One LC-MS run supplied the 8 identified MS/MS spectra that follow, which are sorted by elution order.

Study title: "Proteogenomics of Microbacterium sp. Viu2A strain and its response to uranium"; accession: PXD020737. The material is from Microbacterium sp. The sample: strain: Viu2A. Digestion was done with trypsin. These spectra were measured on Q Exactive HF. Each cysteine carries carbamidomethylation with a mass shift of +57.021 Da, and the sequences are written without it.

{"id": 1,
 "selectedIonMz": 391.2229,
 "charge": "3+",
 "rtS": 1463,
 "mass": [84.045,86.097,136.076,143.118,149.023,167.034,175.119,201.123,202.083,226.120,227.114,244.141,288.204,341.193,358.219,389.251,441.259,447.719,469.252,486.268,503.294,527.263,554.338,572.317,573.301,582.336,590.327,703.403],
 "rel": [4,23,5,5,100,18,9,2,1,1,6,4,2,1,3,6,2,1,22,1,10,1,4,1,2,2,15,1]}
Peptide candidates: {"SRPQISNTIR": "almost certain"}
Neutral mass: 1170.647 Da
Peak labels: 86.097: imm. L/I; 469.252: b4; 590.327: y5; 503.294: y4; 175.119: y1; 227.114: b2-NH3; 389.251: y3; 84.045: imm. Q-NH3; 554.338: a5; 244.141: b2; 582.336: b5; 573.301: y5-NH3; 441.259: a4; 288.204: y2; 201.123: internal-IS; 486.268: y4-NH3; 202.083: internal-SN; 572.317: y5-H2O; 226.120: internal-PQ; 341.193: b3

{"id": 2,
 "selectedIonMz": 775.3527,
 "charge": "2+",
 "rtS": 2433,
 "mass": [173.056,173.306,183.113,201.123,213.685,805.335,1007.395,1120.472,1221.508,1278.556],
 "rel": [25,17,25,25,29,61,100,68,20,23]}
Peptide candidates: {"ISAGTISDEREAADD": "highly likely"}
Neutral mass: 1548.691 Da
Peak labels: 1007.395: y9; 1120.472: y10; 805.335: y7; 201.123: b2; 183.113: b2-H2O; 1278.556: y12; 1221.508: y11

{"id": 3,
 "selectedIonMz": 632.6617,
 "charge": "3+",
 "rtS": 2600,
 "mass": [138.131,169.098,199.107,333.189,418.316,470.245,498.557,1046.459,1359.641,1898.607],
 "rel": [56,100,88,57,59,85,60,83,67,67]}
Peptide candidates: {"TPLKPALETSDCLHASR": "highly likely"}
Neutral mass: 1894.963 Da
Peak labels: 169.098: internal-PA; 199.107: b2; 470.245: y4; 1046.459: y9; 1359.641: y12; 333.189: y3

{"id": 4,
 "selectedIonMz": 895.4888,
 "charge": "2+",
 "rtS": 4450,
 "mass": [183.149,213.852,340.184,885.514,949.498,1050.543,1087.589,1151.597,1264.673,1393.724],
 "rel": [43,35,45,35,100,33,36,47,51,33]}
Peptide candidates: {"VSPIEITTPVTTTM(ox)GVK": "highly likely"}
Neutral mass: 1788.963 Da
Peak labels: 949.498: y9; 1264.673: y12; 1151.597: y11; 340.184: internal-PIE; 1087.589: y11-CH4SO; 1393.724: y13; 1050.543: y10

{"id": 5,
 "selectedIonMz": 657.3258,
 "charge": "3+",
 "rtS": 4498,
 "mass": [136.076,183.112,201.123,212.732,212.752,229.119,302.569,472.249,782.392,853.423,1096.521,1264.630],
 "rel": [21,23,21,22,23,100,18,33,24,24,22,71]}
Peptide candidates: {"LDATGFTPADKAFYPEAR": "highly likely"}
Neutral mass: 1968.956 Da
Peak labels: 229.119: b2; 1264.630: y11; 472.249: y4; 853.423: y7; 782.392: y6; 1096.521: y9; 201.123: a2; 136.076: imm. Y

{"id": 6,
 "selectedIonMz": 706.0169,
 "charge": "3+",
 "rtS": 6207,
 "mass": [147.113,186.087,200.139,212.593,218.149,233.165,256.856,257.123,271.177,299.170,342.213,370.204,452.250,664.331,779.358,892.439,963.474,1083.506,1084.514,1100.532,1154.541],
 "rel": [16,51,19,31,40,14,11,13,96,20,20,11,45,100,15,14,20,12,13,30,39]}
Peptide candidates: {"AGGIAAFIDAEHALDPDYAAK": "almost certain"}
Neutral mass: 2115.029 Da
Peak labels: 664.331: y6; 271.177: y3-H2O; 186.087: b3; 452.250: y4; 218.149: y2; 1100.532: y10; 342.213: a5; 963.474: y9; 299.170: b4; 200.139: y2-H2O; 147.113: y1; 779.358: y7; 892.439: y8; 1084.514: y10-NH3+i; 1083.506: y10-NH3; 370.204: b5

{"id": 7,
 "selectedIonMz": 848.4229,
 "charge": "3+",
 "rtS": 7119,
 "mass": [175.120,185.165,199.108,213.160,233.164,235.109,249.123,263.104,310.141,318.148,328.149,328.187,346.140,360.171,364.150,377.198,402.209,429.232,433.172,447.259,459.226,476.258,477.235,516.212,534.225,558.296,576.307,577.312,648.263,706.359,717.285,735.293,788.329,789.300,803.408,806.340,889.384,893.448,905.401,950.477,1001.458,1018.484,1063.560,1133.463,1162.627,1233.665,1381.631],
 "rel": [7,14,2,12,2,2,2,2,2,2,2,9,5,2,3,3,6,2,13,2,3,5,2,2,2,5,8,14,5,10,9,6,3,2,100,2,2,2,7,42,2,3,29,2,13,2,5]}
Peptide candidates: {"LVDFTPGYDTNSAVLFPETVAMR": "almost certain"}
Neutral mass: 2542.247 Da
Peak labels: 803.408: y7; 950.477: y8; 1063.560: y9; 577.312: y5; 185.165: a2; 1162.627: y10; 433.172: internal-PGYD; 213.160: b2; 706.359: y6; 328.187: b3; 576.307: b5; 175.120: y1; 402.209: y7(2+); 346.140: internal-DFT-H2O; 648.263: internal-PGYDTN; 1381.631: b13; 558.296: b5-H2O; 364.150: internal-DFT; 377.198: y3; 263.104: internal-DF; 310.141: internal-PET-H2O; 893.448: b8; 1233.665: y11; 360.171: y3-NH3; 249.123: internal-FT; 235.109: internal-DF-CO; 199.108: internal-TP; 328.149: internal-PET; 318.148: internal-PGY

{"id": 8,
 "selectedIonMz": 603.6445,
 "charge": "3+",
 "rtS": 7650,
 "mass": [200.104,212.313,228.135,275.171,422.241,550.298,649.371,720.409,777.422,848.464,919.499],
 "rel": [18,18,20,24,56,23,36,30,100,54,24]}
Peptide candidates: {"GGDDTLFALAAGAVQFGAK": "highly likely"}
Neutral mass: 1807.912 Da
Peak labels: 777.422: y8; 422.241: y4; 848.464: y9; 649.371: y6; 720.409: y7; 275.171: y3; 919.499: y10; 550.298: y5; 228.135: internal-VQ; 200.104: internal-AAG